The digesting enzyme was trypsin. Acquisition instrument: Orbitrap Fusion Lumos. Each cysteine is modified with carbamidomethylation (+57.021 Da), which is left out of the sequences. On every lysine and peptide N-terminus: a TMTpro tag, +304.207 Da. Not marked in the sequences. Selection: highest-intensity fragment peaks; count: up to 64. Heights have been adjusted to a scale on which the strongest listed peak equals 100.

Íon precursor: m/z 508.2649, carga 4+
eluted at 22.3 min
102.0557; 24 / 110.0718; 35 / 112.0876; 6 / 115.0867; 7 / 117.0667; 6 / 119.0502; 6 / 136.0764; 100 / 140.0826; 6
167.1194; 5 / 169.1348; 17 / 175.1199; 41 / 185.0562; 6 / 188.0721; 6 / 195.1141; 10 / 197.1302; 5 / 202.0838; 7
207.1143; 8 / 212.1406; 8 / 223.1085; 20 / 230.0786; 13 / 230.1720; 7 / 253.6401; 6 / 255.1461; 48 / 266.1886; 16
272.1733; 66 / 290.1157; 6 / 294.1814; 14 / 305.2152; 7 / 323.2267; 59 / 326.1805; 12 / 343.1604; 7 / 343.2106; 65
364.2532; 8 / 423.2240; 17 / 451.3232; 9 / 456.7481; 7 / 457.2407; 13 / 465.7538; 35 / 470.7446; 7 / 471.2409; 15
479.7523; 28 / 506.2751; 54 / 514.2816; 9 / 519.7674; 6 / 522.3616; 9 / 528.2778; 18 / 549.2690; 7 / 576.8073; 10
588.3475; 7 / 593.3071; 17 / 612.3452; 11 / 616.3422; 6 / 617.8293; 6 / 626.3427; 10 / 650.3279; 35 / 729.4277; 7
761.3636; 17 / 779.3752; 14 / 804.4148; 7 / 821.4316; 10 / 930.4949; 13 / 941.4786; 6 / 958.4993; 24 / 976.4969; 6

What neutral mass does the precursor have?
Neutral mass = 4 × (m/z − 1.00728) = 2029.030 Da.

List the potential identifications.
NDISSHPPVEGSYAPR (prob. 99%)

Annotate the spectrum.
  136.0764 imm Y
  272.1733 y2
  343.2106 y3
  506.2751 y4
  255.1461 y2-NH3
  175.1199 y1
  650.3279 y6
  110.0718 imm H
  479.7523 b6++
  102.0557 imm E
  958.4993 b6
  528.2778 b7++
  761.3636 y7-H2O
  423.2240 int. PPVE
  169.1348 int. PV-CO
  593.3071 y5
  471.2409 b6-NH3++
  779.3752 y7
  294.1814 int. PPV
  326.1805 y3-NH3
  626.3427 b9++
  821.4316 b5
  576.8073 b8++
  195.1141 int. PP
  804.4148 b5-NH3
  305.2152 whole tag
  470.7446 b6-H2O++
  519.7674 b7-NH3++
  941.4786 b6-NH3
  112.0876 imm R-NH3
  617.8293 b9-NH3++
  253.6401 y4++
  167.1194 int. PP-CO
  197.1302 int. PV

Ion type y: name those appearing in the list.
y1, y2, y3, y4, y5, y6 and y7.